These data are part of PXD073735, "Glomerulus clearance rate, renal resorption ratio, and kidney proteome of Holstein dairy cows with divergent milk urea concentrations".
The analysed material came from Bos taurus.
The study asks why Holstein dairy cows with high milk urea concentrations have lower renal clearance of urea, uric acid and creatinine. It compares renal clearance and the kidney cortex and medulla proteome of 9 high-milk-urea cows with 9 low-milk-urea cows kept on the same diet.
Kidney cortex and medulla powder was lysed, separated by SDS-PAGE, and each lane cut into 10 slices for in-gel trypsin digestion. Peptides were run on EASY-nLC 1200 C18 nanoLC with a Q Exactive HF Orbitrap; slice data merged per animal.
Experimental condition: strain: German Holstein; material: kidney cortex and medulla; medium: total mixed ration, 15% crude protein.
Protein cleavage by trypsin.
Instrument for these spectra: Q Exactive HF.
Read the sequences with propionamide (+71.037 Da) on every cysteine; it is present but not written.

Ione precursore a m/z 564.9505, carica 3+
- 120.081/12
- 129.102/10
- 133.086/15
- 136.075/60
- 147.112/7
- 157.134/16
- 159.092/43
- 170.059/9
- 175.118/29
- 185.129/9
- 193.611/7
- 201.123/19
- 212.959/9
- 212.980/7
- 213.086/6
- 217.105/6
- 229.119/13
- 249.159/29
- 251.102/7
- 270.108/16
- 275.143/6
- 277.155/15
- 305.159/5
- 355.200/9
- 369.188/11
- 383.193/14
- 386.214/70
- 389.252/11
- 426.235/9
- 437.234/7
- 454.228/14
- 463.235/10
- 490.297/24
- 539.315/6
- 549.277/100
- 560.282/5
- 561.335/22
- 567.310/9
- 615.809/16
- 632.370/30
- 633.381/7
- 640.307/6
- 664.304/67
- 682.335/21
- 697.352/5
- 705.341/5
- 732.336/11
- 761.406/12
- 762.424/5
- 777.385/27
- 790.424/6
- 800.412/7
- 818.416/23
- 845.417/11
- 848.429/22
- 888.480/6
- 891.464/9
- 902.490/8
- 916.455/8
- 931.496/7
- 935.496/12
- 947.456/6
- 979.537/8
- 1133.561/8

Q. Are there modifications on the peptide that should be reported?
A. Yes. Reportable: deamidation on N5.

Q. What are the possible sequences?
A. IYWPN(+0.98)GLALDYPNR
Certainty: high
Alternative assignments: none

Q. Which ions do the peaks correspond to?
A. y1 = 175.12, y3 = 386.21, y3²⁺ = 193.61, y4 = 549.28, y4²⁺ = 275.14, y5 = 664.30, y6 = 777.39, y7 = 848.43, y10 = 1133.56, y11²⁺ = 615.81, b2 = 277.16, b3 = 463.24, b4 = 560.28, b6 = 732.34, b7 = 845.42, b8 = 916.46, y3-NH3 = 369.19, a2 = 249.16, int(LA-CO) = 157.13, int(LA) = 185.13, int(LD-CO) = 201.12, int(PN(+0.98)) = 213.09, int(LD) = 229.12, int(PN(+0.98)G) = 270.11, int(PN(+0.98)GL) = 383.19, int(PN(+0.98)GLA) = 454.23, int(PN(+0.98)GLAL) = 567.31, immonium Y = 136.08, immonium W = 159.09